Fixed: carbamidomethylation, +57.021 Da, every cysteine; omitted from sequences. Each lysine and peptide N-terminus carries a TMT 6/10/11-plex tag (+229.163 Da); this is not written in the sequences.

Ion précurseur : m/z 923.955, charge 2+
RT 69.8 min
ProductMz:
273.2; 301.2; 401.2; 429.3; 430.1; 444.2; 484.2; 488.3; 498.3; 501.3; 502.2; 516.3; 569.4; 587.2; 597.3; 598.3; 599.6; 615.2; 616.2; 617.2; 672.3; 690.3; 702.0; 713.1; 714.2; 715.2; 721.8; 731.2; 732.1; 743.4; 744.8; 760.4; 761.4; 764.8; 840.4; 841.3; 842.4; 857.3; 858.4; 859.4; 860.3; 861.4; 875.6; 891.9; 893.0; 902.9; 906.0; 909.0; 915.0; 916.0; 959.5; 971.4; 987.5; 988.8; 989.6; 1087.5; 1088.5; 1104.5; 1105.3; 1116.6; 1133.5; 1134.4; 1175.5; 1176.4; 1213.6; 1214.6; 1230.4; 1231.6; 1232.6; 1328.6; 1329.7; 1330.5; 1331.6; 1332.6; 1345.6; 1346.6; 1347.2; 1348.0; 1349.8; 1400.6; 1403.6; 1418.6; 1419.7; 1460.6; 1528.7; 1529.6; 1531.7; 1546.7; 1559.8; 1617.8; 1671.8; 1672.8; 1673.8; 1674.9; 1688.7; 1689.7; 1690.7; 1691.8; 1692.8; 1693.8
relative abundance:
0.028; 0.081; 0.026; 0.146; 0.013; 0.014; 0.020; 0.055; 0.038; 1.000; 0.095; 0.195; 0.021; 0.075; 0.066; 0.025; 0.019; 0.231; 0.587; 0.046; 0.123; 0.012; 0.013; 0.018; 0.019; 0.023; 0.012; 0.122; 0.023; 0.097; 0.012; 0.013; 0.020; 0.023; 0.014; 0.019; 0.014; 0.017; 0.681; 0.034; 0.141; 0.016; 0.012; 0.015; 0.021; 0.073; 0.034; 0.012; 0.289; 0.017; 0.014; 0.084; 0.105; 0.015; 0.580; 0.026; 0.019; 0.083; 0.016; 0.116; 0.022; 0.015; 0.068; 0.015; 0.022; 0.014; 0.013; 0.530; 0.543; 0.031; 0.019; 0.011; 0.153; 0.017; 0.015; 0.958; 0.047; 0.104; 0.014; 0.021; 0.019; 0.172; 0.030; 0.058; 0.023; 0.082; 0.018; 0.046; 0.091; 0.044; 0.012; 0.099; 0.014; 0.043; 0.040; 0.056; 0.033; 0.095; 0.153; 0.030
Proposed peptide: AQSVGADEEDDGGVLR [0.99]
Mods: only the fixed ones
Calculated monoisotopic mass: 1845.8907 Da
Bond coverage: 15 of 15
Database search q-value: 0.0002
Source protein: UPF0769 protein C21orf59 (PAPYR_7799, A0ABQ8UFH2)
Position in protein: 223-238
Precursor neutral mass: 1845.895 Da
Peak annotations: 501.3 [y5], 1346.6 [b11], 858.4 [b7], 616.2 [y6], 989.6 [y9], 1232.6 [y12], 1231.6 [b10], 915.0 [precursor-H2O++], 615.2 [b4], 516.3 [b3], 1418.6 [y14], 1331.6 [y13], 429.3 [b2], 860.3 [y8], 672.3 [b5], 731.2 [y7], 1116.6 [b9], 987.5 [b8], 1672.8 [b15], 743.4 [b6], 502.2 [y5 13C], 1559.8 [b14], 971.4 [y9-H2O], 1104.5 [y10], 1529.6 [y15-NH3], 301.2 [b1], 587.2 [a4], 1175.5 [y11], 597.3 [b4-H2O], 1460.6 [b13], 488.3 [a3], 1546.7 [y15], 617.2 [y6 13C], 498.3 [b3-H2O], 859.4 [b7 13C], 1328.6 [b11-H2O], 1419.7 [y14 13C], 273.2 [a1], 401.2 [a2], 1087.5 [y10-NH3], 732.1 [y7 13C], 1528.7 [y15-H2O], 764.8 [y15-H2O++], 1213.6 [b10-H2O], 1400.6 [y14-H2O], 1329.7 [b11-H2O 13C], 1403.6 [b12], 1332.6 [y13 13C], 1105.3 [y10 13C], 861.4 [y8 13C], 1176.4 [y11 13C], 1673.8 [b15 13C]

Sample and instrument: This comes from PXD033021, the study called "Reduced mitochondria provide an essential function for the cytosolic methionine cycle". Derived from Paratrimastix pyriformis. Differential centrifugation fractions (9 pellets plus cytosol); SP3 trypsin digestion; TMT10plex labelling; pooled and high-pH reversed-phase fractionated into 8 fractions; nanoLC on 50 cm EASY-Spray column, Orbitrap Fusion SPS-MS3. Experimental condition: material: cells; tmt channels: differential centrifugation subcellular fractions (LOPIT). The proteins were cleaved with trypsin. Instrument: Orbitrap Fusion (fragmentation by CID). The fragment scans are low resolution (about ±0.5 m/z).